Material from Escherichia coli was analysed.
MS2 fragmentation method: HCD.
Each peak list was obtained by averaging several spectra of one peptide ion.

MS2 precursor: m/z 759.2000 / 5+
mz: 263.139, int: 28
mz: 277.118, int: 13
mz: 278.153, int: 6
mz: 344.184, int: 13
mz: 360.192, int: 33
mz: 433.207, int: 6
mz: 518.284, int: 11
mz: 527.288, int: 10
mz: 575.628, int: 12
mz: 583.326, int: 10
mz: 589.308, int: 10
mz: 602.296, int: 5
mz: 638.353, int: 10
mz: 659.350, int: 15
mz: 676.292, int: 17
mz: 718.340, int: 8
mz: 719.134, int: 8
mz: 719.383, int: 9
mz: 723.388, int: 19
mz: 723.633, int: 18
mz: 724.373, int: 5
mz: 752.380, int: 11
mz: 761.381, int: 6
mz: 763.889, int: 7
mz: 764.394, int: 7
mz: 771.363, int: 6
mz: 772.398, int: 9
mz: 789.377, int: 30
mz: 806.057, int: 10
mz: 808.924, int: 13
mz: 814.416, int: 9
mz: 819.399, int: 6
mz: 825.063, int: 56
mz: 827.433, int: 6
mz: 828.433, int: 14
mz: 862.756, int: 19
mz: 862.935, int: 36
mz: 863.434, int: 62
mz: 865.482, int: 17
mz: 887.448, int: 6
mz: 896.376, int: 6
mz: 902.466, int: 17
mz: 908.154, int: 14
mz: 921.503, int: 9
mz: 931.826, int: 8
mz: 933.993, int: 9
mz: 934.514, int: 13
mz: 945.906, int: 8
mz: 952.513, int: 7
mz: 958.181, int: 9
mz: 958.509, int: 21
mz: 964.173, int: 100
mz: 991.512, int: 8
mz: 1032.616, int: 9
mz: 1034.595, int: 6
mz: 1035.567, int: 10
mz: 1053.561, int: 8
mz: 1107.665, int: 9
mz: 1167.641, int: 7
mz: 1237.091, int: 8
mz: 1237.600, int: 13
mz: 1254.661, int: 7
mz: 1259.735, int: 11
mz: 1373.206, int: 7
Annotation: 278.153 y2, 921.503 y8, 1034.595 y9, 763.889 y13²⁺, 814.416 y14²⁺, 862.935 y15²⁺, 575.628 y15³⁺, 908.154 y24³⁺, 931.826 y25³⁺, 964.173 y26³⁺, 676.292 b7, 789.377 b8, 902.466 b9, 433.207 y4-NH3, 1053.561 y19-NH3²⁺, 771.363 b8-H2O, 761.381 a8, 764.394 y13²⁺ iso1, 863.434 y15²⁺ iso1
Top candidate: AAAFEGELIPASQIDRLATLPTYEEAIARLMATMK (high, 90%)
Modifications: none
Backbone bonds with an ion: 11 of 34
Protein's organism: Escherichia coli
Stretches of unproven order: A1-E7, S12-L20, Y23-A26, A28-T33, M34-K35